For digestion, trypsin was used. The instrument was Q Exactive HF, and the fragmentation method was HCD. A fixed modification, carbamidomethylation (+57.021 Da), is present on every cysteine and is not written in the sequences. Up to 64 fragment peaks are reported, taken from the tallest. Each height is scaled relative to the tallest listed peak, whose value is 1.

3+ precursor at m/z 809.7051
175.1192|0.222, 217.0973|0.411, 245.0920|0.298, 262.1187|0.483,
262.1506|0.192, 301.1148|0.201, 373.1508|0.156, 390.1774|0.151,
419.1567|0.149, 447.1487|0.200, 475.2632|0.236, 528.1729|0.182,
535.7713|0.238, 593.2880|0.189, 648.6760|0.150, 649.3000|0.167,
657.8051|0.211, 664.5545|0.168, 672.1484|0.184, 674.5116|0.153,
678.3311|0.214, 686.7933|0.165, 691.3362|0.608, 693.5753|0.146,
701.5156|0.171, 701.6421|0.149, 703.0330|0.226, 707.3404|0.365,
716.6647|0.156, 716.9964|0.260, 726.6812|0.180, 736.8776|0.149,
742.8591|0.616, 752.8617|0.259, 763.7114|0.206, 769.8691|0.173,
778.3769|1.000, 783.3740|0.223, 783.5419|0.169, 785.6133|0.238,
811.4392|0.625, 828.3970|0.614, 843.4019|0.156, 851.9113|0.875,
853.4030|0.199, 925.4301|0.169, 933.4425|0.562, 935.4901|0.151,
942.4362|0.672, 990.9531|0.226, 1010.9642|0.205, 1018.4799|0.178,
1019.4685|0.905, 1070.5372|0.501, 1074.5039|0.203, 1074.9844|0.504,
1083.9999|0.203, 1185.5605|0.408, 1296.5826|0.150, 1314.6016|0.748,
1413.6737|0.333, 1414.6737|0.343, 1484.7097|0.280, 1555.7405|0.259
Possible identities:
  FNQGDYFAAVEDKNHSENVSR, probability 99%
Error: +2.0 ppm
Matched intensity: 64%
Backbone bonds with an ion: 17 of 20
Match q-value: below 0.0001
Neutral mass: 2426.093 Da
Fragment matches: y1+ = 175.1192, b2-NH3+ = 245.0920, b2+ = 262.1187, y2+ = 262.1506, int. QGD = 301.1148, b3-NH3+ = 373.1508, b3+ = 390.1774, y4+ = 475.2632, y9++ = 535.7713, y10++ = 593.2880, y11++ = 657.8051, y6+ = 691.3362, y12++ = 707.3404, y13++ = 742.8591, y14-NH3++ = 769.8691, y14++ = 778.3769, y7+ = 828.3970, y15-NH3++ = 843.4019, y15++ = 851.9113, y16++ = 933.4425, y8+ = 942.4362, y17++ = 990.9531, y18++ = 1019.4685, y9+ = 1070.5372, y10+ = 1185.5605, y11-H2O+ = 1296.5826, y11+ = 1314.6016, y12+ = 1413.6737, y12+ isotope = 1414.6737, y13+ = 1484.7097, y14+ = 1555.7405